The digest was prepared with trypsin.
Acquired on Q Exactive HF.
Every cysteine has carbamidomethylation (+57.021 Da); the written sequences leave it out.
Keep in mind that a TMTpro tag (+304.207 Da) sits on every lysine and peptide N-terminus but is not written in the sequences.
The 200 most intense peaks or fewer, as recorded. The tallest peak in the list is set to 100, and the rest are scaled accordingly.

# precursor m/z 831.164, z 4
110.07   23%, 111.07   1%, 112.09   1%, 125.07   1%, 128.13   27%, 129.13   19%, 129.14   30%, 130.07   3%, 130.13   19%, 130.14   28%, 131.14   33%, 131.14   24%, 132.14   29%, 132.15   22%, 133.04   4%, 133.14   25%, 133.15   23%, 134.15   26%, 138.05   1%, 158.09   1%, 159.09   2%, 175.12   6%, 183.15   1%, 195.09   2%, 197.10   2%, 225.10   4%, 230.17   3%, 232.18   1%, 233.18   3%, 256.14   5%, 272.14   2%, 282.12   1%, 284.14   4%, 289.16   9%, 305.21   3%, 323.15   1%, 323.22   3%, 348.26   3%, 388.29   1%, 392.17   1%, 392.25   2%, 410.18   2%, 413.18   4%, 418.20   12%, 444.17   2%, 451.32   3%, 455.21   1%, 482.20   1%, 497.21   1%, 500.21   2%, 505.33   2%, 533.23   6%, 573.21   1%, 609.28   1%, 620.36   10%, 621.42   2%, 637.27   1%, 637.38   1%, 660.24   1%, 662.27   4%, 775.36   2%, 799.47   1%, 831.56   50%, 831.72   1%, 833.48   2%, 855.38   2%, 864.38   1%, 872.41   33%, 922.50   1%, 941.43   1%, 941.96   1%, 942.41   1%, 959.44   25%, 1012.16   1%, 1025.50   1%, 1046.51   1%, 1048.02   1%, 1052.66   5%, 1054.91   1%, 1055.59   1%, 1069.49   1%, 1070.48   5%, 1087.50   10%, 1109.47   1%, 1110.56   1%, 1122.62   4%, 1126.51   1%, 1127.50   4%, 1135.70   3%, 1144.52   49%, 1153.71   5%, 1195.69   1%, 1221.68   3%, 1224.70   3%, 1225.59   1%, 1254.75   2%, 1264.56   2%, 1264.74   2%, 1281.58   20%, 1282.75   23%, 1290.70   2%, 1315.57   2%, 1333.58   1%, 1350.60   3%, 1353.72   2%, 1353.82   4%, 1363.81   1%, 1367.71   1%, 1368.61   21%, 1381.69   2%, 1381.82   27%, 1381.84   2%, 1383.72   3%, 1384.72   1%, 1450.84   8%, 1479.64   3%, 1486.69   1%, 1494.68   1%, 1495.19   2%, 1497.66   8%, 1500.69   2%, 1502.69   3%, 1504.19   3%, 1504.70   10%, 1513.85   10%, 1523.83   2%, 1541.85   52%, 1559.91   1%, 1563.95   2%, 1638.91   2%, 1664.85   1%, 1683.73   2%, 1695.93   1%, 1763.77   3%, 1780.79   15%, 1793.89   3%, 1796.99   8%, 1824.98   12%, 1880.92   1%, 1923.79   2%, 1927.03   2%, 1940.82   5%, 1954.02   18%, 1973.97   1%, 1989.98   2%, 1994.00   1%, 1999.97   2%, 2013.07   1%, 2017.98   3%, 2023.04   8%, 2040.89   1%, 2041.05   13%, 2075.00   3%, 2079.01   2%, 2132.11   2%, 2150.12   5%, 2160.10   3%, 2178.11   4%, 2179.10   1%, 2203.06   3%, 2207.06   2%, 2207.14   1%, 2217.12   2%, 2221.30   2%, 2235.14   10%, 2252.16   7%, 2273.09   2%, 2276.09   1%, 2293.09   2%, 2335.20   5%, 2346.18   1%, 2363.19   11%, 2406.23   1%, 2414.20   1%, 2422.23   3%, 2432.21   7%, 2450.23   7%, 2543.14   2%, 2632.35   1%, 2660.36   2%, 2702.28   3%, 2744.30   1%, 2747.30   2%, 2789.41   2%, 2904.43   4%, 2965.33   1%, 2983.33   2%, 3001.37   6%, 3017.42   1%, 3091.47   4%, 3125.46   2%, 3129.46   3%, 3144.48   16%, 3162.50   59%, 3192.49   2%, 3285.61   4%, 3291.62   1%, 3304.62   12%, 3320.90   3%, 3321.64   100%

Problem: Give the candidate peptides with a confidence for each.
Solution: SIDKTEVCPWESHGQSPLEDENR, 99%

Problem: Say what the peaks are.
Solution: 110.07 -> imm H, 111.07 -> imm H iso1, 112.09 -> imm R-NH3, 128.13 -> reporter ion, 129.13 -> reporter ion, 129.14 -> reporter ion, 130.13 -> reporter ion, 130.14 -> reporter ion, 131.14 -> reporter ion, 131.14 -> reporter ion, 132.14 -> reporter ion, 132.15 -> reporter ion, 133.04 -> imm C(cam), 133.14 -> reporter ion, 133.15 -> reporter ion, 134.15 -> reporter ion, 158.09 -> y1-NH3, 159.09 -> imm W, 175.12 -> y1, 195.09 -> int(HG), 197.10 -> int(SH-CO), 225.10 -> int(SH), 256.14 -> int(PW-CO), 272.14 -> y2-NH3, 282.12 -> int(SHG), 284.14 -> int(PW), 289.16 -> y2, 305.21 -> whole tag, 323.15 -> int(HGQ), 392.25 -> b1, 410.18 -> int(SHGQ), 413.18 -> int(PWE), 418.20 -> y3, 444.17 -> int(CPW), 455.21 -> int(PLED), 500.21 -> int(PWES), 505.33 -> b2, 533.23 -> y4, 573.21 -> int(CPWE), 620.36 -> b3, 637.27 -> int(PWESH), 662.27 -> y5, 775.36 -> y6, 855.38 -> y7-NH3, 872.41 -> y7, 941.43 -> y8-H2O, 942.41 -> y8-NH3, 959.44 -> y8, 1052.66 -> b4, 1069.49 -> y9-H2O, 1070.48 -> y9-NH3, 1087.50 -> y9, 1126.51 -> y10-H2O, 1127.50 -> y10-NH3, 1135.70 -> b5-H2O, 1144.52 -> y10, 1153.71 -> b5, 1254.75 -> a6, 1264.56 -> y11-NH3, 1264.74 -> b6-H2O, 1281.58 -> y11, 1282.75 -> b6, 1350.60 -> y12-H2O, 1353.82 -> a7, 1363.81 -> b7-H2O, 1368.61 -> y12, 1381.82 -> b7, 1479.64 -> y13-H2O, 1497.66 -> y13, 1513.85 -> a8, 1523.83 -> b8-H2O, 1541.85 -> b8, 1638.91 -> b9, 1683.73 -> y14, 1763.77 -> y15-NH3, 1780.79 -> y15, 1796.99 -> a10, 1824.98 -> b10, 1923.79 -> y16-NH3, 1940.82 -> y16, 1954.02 -> b11, 2023.04 -> b12-H2O, 2041.05 -> b12, 2150.12 -> a13, 2160.10 -> b13-H2O, 2178.11 -> b13, 2179.10 -> b13 iso1, 2207.14 -> a14, 2217.12 -> b14-H2O, 2235.14 -> b14, 2335.20 -> a15, 2346.18 -> b15-NH3, 2363.19 -> b15, 2422.23 -> a16, 2432.21 -> b16-H2O, 2450.23 -> b16, 2660.36 -> b18, 2702.28 -> y20, 2789.41 -> b19, 2904.43 -> b20, 3321.64 -> precursor

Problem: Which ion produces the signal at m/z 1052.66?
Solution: m/z 1052.66 = b4; the first 4 residues (SIDK), charge 1+.